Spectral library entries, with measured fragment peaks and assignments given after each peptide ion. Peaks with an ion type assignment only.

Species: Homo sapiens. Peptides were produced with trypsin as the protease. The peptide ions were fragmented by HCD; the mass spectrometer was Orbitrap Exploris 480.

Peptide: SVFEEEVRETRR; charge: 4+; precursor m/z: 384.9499
(120.08 999) "Imm-F"
(157.11 32) "y1-18"
(159.11 845) "a2"
(175.12 270) "y1"
(187.11 95) "b2"
(216.64 128) "y3^2"
(249.12 180) "int(FE-28)"
(272.83 29) "y6^3"
(277.12 46) "int(FE)"
(358.86 51) "y8^3"
(400.23 38) "y6-17^2"
(401.87 55) "y9^3"
(408.74 59) "y6^2"
(450.90 246) "y10^3"
(464.26 23) "y7-18^2"
(464.75 38) "y7-17^2"
(473.27 52) "y7^2"
(528.78 77) "y8-18^2"
(529.27 132) "y8-17^2"
(537.79 216) "y8^2"
(593.30 82) "y9-18^2"
(593.80 166) "y9-17^2"
(602.31 219) "y9^2"
P(correct): 99%

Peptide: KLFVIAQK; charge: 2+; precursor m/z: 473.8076
(120.08 292) "Imm-F"
(129.10 999) "y1-18"
(130.09 132) "y1-17"
(147.11 177) "y1"
(214.19 34) "a2"
(224.18 54) "b2-18"
(225.16 51) "b2-17"
(242.19 44) "b2"
(257.16 86) "y2-18"
(258.14 93) "y2-17"
(275.17 68) "y2"
(313.19 30) "int(IAQ)"
(346.21 131) "y3"
(360.23 118) "int(LFV)"
(431.26 48) "int(FVIA)"
(459.29 104) "y4"
(488.32 49) "b4"
(558.36 84) "y5"
(601.40 30) "b5"
(672.43 41) "b6"
(705.43 274) "y6"
(818.51 109) "y7"
P(correct): 99%

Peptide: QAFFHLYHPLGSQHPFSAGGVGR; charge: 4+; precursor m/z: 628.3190
(120.08 565) "Imm-F"
(136.08 279) "Imm-Y"
(172.11 135) "a2"
(175.12 274) "y1"
(182.09 89) "b2-18"
(186.09 82) "int(AGG)"
(200.10 122) "b2"
(217.13 312) "int(PF-28)"
(245.13 107) "int(PF)"
(424.22 230) "y9^2"
(432.20 77) "int(FFH)"
(445.25 147) "y5"
(489.59 116) "y15^3"
(516.29 181) "y6"
(561.28 82) "int(FHLY)"
(585.31 125) "y7-18"
(603.32 682) "y7"
(614.27 156) "b5-17"
(619.31 113) "b10-17^2"
(620.31 204) "int(PLGSQH)"
(685.35 125) "y14^2"
(726.37 104) "b6-18"
(727.36 166) "b20^3"
(733.88 429) "y15^2"
(750.39 380) "y8"
(755.37 86) "b13-17^2"
(793.39 80) "y16-18^2"
(847.44 999) "y9"
(889.44 104) "b7-18"
(890.43 198) "b7-17"
(984.50 141) "y10"
(1027.49 137) "b8-17"
P(correct): 99%